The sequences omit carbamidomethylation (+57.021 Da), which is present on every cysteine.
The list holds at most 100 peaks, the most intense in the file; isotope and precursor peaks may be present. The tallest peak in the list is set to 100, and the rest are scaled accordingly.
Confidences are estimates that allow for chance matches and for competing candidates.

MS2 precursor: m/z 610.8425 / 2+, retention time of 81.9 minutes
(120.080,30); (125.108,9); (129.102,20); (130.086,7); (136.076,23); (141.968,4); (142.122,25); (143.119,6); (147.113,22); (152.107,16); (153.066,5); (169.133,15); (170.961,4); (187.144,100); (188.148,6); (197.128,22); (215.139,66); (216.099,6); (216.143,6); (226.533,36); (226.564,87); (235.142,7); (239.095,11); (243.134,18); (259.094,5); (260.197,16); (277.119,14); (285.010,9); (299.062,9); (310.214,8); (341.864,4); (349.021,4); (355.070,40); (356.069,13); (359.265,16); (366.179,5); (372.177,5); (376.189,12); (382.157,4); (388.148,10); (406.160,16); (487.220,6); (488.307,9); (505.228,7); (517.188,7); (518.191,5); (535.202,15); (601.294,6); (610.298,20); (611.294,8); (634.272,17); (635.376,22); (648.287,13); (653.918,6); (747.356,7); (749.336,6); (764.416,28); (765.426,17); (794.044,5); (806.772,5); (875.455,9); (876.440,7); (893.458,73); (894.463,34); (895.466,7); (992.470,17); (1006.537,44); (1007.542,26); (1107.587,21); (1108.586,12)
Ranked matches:
1) LTIEEFEVIK, probability 99%
PTMs: none; Elemental formula: C57H93N11O18; Matched intensity: 61%; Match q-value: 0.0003; Species: Fervidobacterium changbaicum; Measured neutral mass: 1219.670 Da
Fragment matches: 120.08 F immonium, 129.10 y1-18, 130.09 y1-17, 147.11 y1, 187.14 a2, 188.15 a2 iso1, 197.13 b2-18, 215.14 b2, 216.14 b2 iso1, 243.13 int. IE, 259.09 int. EE, 260.20 y2, 277.12 int. EF, 310.21 b3-18, 359.27 y3, 372.18 int. IEE, 376.19 int. FEV, 388.15 int. EEF-18, 406.16 int. EEF, 488.31 y4, 505.23 int. EFEV, 535.20 int. EEFE, 635.38 y5, 764.42 y6, 765.43 y6 iso1, 875.46 y7-18, 876.44 y7-17, 893.46 y7, 894.46 y7 iso1, 895.47 y7 iso2, 1006.54 y8, 1007.54 y8 iso1, 1107.59 y9, 1108.59 y9 iso1

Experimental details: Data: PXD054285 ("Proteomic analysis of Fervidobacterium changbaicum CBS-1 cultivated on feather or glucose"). The sample was prepared from Fervidobacterium changbaicum. The sample: strain: CBS-1; genome: CP026721. enzyme=trypsin. What were the spectra measured on? Orbitrap Exploris 480.